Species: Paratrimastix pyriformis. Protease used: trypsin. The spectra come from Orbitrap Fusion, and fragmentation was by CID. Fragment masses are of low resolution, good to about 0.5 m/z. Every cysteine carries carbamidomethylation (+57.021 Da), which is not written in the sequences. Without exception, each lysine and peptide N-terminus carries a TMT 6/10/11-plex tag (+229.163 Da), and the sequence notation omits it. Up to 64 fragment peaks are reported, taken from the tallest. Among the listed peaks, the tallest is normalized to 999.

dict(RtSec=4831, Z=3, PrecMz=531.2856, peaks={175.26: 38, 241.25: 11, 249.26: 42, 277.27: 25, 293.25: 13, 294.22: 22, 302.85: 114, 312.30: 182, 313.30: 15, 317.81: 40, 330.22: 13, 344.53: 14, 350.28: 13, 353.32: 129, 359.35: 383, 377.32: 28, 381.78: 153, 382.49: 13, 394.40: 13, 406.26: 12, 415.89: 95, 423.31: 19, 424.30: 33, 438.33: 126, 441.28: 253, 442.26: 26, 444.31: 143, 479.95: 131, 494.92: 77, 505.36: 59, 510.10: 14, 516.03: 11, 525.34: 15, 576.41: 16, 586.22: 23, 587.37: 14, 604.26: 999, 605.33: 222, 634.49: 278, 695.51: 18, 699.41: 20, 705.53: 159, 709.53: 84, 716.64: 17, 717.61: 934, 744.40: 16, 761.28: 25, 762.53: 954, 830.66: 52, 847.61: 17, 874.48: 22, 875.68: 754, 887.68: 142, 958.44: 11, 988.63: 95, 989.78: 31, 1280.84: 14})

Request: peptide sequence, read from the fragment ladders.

A neutral mass of 1590.835 Da follows from the precursor at m/z 531.2856 with charge 3+.

y series, C-terminal residue first, counted from water plus a proton (19.018):
y1 175.26: +156.24 = R
y2 312.30: +137.04 = H
y3 441.28: +128.98 = E
y4 604.26: +162.98 = Y
y5 717.61: +113.35 = L/I
y6 830.66: +113.05 = L/I
y7 887.68: +57.02 = G
End of the y ladder to MH+: 704.16 = residues left unassigned

b ions: N-terminus first, starting mass one proton (1.007):
b1 377.32: +376.31 = F with the terminal +229.16
b2 505.36: +128.04 = Q
b3 634.49: +129.13 = E
b4 705.53: +71.04 = A
b5 762.53: +57.00 = G
b6 875.68: +113.15 = L/I
b7 988.63: +112.95 = L/I
b9 1280.84: +292.21 = a gap (could be E + Y, in either order)
Difference between MH+ less water and the last b ion: 292.99 = a gap (could be H + R, in either order)

The matching sequence is FQEAGIIYEHR, which has a calculated mass of 1590.836 Da. The ladders do not distinguish L from I.

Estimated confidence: 0.99
Matched peaks: y1 +R 175.26, y2 +H 312.30, y3 +E 441.28, y4 +Y 604.26, y4(2+) 302.85, y5 +I 717.61, y5(2+) 359.35, y6 +I 830.66, y6(2+) 415.89, y7 +G 887.68, y7(2+) 444.31, y8(2+) +A 479.95, b1 +F 377.32, b2 +Q 505.36, b3 +E 634.49, b3(2+) 317.81, b4 +A 705.53, b4(2+) 353.32, b5 +G 762.53, b5(2+) 381.78, b6 +I 875.68, b6(2+) 438.33, b7 +I 988.63, b7(2+) 494.92, b9 +YE 1280.84, b10(2+) +H 709.53, y2-18 294.22, y3-17 424.30, y3 13C 442.26, y4 13C 605.33, b7 13C 989.78